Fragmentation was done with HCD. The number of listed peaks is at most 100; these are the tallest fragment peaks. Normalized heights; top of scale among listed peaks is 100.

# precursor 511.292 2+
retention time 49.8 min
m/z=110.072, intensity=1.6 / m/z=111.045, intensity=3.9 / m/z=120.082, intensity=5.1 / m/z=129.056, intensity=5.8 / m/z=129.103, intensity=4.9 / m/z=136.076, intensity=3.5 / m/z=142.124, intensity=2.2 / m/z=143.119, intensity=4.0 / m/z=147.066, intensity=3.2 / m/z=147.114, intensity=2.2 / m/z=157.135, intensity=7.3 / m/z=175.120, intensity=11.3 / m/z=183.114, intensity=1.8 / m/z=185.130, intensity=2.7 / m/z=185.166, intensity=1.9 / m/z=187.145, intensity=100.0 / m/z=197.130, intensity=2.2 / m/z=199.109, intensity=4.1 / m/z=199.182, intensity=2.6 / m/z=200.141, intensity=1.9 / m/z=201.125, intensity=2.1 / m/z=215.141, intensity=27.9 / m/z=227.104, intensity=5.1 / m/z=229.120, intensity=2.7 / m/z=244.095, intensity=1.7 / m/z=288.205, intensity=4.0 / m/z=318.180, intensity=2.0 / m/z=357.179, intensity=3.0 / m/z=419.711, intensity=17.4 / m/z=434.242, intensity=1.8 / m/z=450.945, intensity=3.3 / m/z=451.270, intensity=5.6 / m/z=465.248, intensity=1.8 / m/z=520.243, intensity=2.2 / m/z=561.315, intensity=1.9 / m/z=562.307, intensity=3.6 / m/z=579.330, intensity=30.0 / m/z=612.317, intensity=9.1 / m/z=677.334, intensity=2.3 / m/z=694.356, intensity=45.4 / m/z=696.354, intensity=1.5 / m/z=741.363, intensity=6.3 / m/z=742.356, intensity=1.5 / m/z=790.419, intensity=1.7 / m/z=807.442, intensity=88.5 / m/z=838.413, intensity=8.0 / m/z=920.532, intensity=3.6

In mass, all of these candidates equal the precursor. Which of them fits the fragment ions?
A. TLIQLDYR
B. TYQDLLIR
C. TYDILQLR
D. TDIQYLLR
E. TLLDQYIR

Selected: E, TLLDQYIR.

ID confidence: 90%
Alternatives: TLIDQYLR, probability 5%
Peak annotations under the best match:
136.076  imm(Y)
175.120  y1
187.145  a2
197.130  b2-H2O
201.125  internal LD-CO
215.141  b2
229.120  internal LD
244.095  internal DQ
288.205  y2
357.179  internal LDQ
434.242  y3-NH3
451.270  y3
520.243  internal LDQY
561.315  y4-H2O
562.307  y4-NH3
579.330  y4
677.334  y5-NH3
694.356  y5
790.419  y6-NH3
807.442  y6
920.532  y7